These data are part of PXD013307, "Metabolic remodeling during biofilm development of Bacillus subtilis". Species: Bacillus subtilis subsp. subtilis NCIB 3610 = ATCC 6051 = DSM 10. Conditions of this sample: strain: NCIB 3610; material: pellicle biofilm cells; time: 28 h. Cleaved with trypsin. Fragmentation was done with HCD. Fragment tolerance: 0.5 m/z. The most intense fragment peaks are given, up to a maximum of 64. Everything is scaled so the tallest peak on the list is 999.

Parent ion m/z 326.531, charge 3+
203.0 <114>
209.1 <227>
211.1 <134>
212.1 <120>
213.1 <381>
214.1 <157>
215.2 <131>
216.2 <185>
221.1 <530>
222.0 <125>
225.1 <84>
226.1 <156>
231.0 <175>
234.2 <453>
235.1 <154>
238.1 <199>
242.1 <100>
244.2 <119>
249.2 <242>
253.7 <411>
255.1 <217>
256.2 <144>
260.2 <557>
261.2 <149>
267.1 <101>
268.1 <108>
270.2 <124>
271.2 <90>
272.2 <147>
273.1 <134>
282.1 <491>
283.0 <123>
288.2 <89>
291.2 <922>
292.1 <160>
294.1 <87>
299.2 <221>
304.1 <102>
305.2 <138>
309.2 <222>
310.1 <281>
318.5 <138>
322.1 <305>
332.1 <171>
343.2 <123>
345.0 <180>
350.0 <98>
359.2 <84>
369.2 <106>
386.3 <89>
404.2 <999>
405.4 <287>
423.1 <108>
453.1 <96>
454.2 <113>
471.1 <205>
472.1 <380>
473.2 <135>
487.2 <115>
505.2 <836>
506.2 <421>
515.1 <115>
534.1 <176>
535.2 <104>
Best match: AILAHPDIK 0.85
Mods: none
Elemental formula: C45H76N12O12
From protein: Asparagine synthetase [glutamine-hydrolyzing] 3 (asnO, O05272)
Position in protein: 166-174
Species: Bacillus subtilis
Residues whose order the peaks leave open: A1-A4, P6-D7, I8-K9
Ion assignments:
| m/z | ion |
|---|---|
| 260.2 | y2 |
| 472.1 | y4 |
| 305.2 | y5^2 |
| 369.2 | b4 |
| 253.7 | b5^2 |
| 473.2 | y4 isotope |